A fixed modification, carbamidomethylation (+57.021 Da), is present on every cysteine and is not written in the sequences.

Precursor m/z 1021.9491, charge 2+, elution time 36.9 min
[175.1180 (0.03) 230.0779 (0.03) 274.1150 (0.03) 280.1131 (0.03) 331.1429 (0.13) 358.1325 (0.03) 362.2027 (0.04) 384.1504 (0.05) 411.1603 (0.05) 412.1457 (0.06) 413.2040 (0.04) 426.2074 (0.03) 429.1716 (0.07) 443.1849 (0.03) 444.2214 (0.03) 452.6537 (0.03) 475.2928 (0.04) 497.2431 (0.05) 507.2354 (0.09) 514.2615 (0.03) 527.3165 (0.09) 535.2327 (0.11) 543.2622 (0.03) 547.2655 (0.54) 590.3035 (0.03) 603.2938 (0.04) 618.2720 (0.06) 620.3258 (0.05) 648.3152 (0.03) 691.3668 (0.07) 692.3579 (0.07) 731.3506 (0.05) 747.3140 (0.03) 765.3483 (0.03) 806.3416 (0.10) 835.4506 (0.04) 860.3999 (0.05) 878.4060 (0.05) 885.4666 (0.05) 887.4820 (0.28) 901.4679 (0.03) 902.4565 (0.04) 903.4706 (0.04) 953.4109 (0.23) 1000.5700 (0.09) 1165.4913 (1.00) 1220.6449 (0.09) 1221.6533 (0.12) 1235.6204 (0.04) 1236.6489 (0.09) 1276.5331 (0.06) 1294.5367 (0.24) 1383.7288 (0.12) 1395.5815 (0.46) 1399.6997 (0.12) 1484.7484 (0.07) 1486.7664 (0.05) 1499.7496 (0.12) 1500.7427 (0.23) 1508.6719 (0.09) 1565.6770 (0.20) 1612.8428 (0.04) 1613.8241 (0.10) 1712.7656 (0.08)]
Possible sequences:
1. IGCFGLTEPDFGSDPSGMR | 99%
Theoretical neutral mass: 2041.8874 Da
Precursor error: -1.8 ppm
Bond coverage: 10 of 18
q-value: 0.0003
Protein: Acyl-CoA dehydrogenase (mmgC4, A0A0D8FS98)
Protein positions: 133-151
Taxon: Ferrimicrobium acidiphilum
Observed mass: 2041.884 Da
Order not shown by the fragments: I1-C3, P9-D10, G12-D14, P15-M18
Peak assignments:
- y11, 1165.4913
- y5, 547.2655
- y13, 1395.5815
- y12, 1294.5367
- y9, 953.4109
- y15, 1565.6770
- b3, 331.1429
- b5, 535.2327
- y8, 806.3416
- a5, 507.2354
- y14, 1508.6719
- y16, 1712.7656
- y12-H2O, 1276.5331
- a6, 620.3258
- b8, 878.4060
- b8-H2O, 860.3999
- b7-H2O, 731.3506
- b6, 648.3152
- y1, 175.1180

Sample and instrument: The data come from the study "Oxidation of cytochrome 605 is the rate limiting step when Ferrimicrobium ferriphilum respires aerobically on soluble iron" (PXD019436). The sample was obtained from Ferrimicrobium acidiphilum DSM 19497. The sample: strain: DSM 19497; material: cells. The digest was prepared with trypsin. The mass spectrometer used was Orbitrap Fusion, with HCD as the fragmentation method.